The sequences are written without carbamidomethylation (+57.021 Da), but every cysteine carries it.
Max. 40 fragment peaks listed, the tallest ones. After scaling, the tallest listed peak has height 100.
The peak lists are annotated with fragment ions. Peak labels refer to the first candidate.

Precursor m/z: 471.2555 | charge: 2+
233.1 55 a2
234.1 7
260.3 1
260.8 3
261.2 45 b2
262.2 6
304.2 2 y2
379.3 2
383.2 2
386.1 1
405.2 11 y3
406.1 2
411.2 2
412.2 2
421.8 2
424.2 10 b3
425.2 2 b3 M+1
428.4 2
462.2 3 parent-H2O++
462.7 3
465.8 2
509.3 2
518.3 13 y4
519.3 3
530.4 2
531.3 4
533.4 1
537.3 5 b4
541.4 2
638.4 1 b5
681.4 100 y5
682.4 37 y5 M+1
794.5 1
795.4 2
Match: FIYITER
Est. probability: 0.99
PTMs: none; Theoretical neutral mass: 940.5018 Da; Mass error: -5.7 ppm; Bond coverage: 4 of 6; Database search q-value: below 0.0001; Source protein: Serine/threonine protein phosphatase 2A regulatory subunit (AB1Y20_015384, A0AB34K0Q9); Position in protein: 260-266; Species: Prymnesium parvum; Measured neutral mass: 940.496 Da; Residues the ladder does not order: F1-I2, E6-R7

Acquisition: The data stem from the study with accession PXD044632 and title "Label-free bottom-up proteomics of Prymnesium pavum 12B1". Sample source (organism): Prymnesium parvum. Sample details: strain: 12B1; material: lyophilized cell pellet; extract: tryptic peptides (urea/SDS lysate). Proteins were cut into peptides with trypsin. Mass spectrometer: Orbitrap Fusion. Fragmentation method: CID. Fragment masses are of low resolution, good to about 0.5 m/z.